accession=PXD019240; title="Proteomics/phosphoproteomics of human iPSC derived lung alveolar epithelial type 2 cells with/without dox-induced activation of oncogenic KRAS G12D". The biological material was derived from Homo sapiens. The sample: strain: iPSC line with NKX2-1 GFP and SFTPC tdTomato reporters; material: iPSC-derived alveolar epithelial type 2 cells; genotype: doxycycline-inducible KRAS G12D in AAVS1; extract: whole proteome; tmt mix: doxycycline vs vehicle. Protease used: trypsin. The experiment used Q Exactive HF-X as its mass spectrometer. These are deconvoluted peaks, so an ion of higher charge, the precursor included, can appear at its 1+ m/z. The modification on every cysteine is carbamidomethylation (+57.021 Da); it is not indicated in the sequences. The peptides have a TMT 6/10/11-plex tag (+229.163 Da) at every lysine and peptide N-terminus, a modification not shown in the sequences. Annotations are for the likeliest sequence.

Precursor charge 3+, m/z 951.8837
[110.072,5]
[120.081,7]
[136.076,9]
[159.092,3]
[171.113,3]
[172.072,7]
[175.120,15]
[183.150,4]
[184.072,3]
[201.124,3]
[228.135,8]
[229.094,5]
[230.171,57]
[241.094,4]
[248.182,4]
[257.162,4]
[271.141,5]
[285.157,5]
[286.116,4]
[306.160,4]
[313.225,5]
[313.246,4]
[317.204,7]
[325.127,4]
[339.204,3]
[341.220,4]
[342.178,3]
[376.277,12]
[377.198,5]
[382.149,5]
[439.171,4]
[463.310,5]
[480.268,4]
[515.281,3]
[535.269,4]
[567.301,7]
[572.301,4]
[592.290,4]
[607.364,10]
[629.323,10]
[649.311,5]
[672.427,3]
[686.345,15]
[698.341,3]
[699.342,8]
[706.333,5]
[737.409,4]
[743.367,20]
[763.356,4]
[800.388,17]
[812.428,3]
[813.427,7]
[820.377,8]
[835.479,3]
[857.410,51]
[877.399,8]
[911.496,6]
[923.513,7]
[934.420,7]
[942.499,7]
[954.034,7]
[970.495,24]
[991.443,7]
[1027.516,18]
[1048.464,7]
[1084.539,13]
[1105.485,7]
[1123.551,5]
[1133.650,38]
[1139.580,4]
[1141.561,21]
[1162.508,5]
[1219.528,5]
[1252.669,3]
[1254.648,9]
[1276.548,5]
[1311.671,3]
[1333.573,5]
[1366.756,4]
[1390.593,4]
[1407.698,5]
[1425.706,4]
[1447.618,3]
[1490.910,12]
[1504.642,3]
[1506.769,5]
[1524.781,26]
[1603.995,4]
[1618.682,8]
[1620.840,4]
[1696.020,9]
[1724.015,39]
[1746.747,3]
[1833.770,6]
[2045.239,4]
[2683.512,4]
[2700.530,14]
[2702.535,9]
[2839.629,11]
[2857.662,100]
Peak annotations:
- y1 +K, 376.277
- y2 +S, 463.310
- y4 +GS, 607.364
- y6 +VE, 835.479
- b1 +S, 317.204
- b2 +Y, 480.268
- b3 +S, 567.301
- b4 +M, 698.341
- imm(Y), 136.076
- whole tag, 230.171
Top hit: SYSMIVNNLLKPISVEGSSK
Confidence in the match: 0.90
Modified residues: only the fixed ones
Chemical formula: C119[13C]12H220N27[15N]3O37S
Theoretical neutral mass: 2852.6290 Da
Precursor error: +0.1 ppm
Intensity explained: 13%
Cleavages seen: 8 of 19
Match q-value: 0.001
Protein: Calcyclin-binding protein (CACYBP, Q9HB71)
Location: 124-143